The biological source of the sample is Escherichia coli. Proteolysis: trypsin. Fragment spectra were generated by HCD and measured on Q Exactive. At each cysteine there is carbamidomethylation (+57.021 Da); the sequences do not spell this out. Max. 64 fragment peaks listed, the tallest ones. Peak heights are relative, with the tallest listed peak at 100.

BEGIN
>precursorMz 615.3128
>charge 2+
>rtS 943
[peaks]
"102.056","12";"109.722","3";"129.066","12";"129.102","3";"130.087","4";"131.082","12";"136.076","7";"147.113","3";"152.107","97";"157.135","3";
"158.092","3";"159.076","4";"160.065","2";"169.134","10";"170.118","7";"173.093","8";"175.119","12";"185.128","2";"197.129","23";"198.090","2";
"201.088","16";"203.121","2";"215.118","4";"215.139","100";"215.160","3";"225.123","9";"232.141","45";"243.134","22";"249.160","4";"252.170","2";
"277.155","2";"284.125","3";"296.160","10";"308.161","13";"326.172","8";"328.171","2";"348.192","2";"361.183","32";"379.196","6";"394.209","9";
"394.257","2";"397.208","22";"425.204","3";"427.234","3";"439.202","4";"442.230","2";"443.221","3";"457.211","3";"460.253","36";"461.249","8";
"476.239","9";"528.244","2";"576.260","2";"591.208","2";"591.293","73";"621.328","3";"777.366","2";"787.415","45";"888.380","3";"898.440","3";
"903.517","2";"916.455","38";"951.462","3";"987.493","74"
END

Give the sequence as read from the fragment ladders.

Precursor record: m/z 615.3128 | charge 2+ | neutral mass 1228.611 Da.

y fragments, read from the C-terminus, starting with one water and one proton (19.018):
y1 175.119: +156.101 = R
y2 232.141: +57.022 = G
y3 361.183: +129.042 = E
y4 460.253: +99.070 = V
y5 591.293: +131.040 = M
y(n) 787.415: +196.122 = a gap (could be P + V, in either order)
y(n) 916.455: +129.040 = E
y(n) 987.493: +71.038 = A
From the final y ion to the full peptide (MH+): 242.13 = a gap (could be E + L/I, or K + N, in either order)

The steps fix [242.13]AE[196.122]MVEGR, where a mass stands for residues that they leave open.

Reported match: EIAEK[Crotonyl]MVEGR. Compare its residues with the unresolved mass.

EI weighs 242.127, for the gap of 242.13.
K[Crotonyl] weighs 196.121, for the gap of 196.122.
Calculated mass 1228.612 Da; observed 1228.611 Da.

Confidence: very strong, 99%
Labelled peaks: 175.119 -> y1, 232.141 -> y2, 361.183 -> y3, 460.253 -> y4, 591.293 -> y5, 787.415 -> y6, 394.209 -> y6²⁺, 916.455 -> y7, 987.493 -> y8, 243.134 -> b2, 158.092 -> y1-NH3, 898.440 -> y7-H2O, 225.123 -> b2-H2O, 296.160 -> b3-H2O, 425.204 -> b4-H2O, 621.328 -> b5-H2O, 102.056 -> a1, 215.139 -> a2, 157.135 -> IA-CO internal, 173.093 -> AE-CO internal, 185.128 -> IA internal, 201.088 -> AE internal, 308.161 -> EK[Crotonyl]-H2O internal, 326.172 -> EK[Crotonyl] internal, 328.171 -> K[Crotonyl]M internal, 379.196 -> AEK[Crotonyl]-H2O internal, 397.208 -> AEK[Crotonyl] internal, 427.234 -> K[Crotonyl]MV internal, 439.202 -> EK[Crotonyl]M-H2O internal, 457.211 -> EK[Crotonyl]M internal